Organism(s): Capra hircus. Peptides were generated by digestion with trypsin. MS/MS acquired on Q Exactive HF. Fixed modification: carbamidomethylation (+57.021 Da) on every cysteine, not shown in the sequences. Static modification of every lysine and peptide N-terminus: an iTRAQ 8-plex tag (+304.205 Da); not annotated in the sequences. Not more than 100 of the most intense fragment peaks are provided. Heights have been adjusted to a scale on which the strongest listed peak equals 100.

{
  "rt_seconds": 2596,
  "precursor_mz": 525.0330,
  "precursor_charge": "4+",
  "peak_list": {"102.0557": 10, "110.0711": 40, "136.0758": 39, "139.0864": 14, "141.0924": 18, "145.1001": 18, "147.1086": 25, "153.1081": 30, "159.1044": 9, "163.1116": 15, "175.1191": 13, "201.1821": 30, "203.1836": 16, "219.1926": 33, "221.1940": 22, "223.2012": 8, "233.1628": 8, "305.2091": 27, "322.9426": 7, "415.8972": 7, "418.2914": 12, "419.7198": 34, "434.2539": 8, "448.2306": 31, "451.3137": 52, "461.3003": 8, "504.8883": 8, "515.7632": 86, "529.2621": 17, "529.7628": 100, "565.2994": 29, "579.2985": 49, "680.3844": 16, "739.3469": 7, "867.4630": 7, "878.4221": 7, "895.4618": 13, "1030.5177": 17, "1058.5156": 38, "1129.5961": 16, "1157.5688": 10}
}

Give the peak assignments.
136.0758,Y immonium
305.2091,tag ion
419.7198,b4++
448.2306,b5++
451.3137,y1
529.7628,b6++
579.2985,b7++
680.3844,y3
867.4630,a5
878.4221,b5-NH3
895.4618,b5
1030.5177,a6
1058.5156,b6
1129.5961,a7
1157.5688,b7

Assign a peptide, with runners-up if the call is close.
DRFDGYVFLDNK (confidence 98%)

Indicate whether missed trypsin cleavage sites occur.
Missed after R2; count 1.

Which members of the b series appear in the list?
b4, b5, b6 and b7.